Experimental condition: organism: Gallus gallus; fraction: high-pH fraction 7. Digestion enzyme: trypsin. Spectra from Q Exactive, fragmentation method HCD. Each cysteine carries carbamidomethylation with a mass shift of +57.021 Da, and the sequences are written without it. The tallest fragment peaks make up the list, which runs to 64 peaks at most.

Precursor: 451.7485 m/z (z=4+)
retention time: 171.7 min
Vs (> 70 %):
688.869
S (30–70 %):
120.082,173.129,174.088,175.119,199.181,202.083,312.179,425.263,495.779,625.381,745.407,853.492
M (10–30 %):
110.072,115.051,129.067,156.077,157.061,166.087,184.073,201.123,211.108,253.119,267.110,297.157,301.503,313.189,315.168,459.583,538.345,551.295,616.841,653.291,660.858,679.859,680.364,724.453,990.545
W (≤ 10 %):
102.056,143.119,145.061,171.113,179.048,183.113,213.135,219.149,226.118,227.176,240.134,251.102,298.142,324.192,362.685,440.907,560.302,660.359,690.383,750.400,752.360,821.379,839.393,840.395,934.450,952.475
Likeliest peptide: NSLLGSLEHEVSILHR
Chance of being right: 99%
Competing matches: none
Calculated mass: 1802.9639 Da | Explained intensity: 78% | Bonds covered: 14 of 15 | Neutral mass: 1802.965 Da
Assigned peaks:
y1 175.119
y2 312.179
y3 425.263
y3^2+ 213.135
y4 538.345
y5 625.381
y5^2+ 313.189
y6 724.453
y7 853.492
y8 990.545
y8^2+ 495.779
y9^2+ 560.302
y10^2+ 616.841
y11^2+ 660.359
y12^2+ 688.869
y12^3+ 459.583
y13^2+ 745.407
b2 202.083
b3 315.168
y9-18^2+ 551.295
y12-18^2+ 679.859
y12-17^2+ 680.364
b2-18 184.073
b3-18 297.157
b3-17 298.142
a2 174.088
internal LG-28 143.119
internal GS 145.061
internal LG 171.113
internal SL-28 173.129
internal SL-18 183.113
internal LL-28 199.181
internal SL 201.123
internal LL 227.176
internal EH 267.110
imm. E 102.056
imm. H 110.072
y11^2+ iso1 660.858